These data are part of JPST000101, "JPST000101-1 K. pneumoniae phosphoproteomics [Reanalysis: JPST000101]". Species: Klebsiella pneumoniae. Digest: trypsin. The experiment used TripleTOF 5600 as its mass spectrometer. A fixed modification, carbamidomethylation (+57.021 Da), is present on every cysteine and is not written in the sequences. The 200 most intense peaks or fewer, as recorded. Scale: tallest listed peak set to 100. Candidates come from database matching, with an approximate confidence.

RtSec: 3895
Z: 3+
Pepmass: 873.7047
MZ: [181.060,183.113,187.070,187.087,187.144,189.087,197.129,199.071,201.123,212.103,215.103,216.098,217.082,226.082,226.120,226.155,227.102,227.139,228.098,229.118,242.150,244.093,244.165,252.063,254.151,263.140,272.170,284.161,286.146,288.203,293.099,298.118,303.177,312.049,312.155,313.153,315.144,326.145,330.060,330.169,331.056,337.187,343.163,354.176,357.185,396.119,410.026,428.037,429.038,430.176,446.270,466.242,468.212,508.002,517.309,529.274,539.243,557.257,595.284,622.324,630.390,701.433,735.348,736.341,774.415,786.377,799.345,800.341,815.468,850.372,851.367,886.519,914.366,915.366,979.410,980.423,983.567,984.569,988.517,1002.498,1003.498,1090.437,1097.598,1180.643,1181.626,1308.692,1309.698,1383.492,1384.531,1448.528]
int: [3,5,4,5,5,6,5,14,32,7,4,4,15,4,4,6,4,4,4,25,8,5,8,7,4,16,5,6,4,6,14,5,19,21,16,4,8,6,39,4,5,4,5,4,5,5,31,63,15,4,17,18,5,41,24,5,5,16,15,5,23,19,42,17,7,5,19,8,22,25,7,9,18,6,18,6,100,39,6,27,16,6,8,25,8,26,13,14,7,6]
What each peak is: 303.18 y2, 466.24 y3, 595.28 y4, 799.35 y6, 914.37 y7, 217.08 b2, 330.17 b3, 735.35 y6-CH4SO, 850.37 y7-CH4SO, 979.41 y8-CH4SO, 199.07 b2-H2O, 312.16 b3-H2O, 557.26 b6-H2O, 189.09 a2, 800.34 y6 13C, 915.37 y7 13C
Peptide matches:
#1 DTISSALGLWQDCEEDGM(ox)EYQR: strong
Modifications: oxidation on M18
Calculated monoisotopic mass: 2618.0901 Da
Precursor error: +0.8 ppm
Explained intensity: 21%
Bonds covered: 7 of 21
Residues the ladder does not order: D1-T2, S4-E15, G17-M18, Q21-R22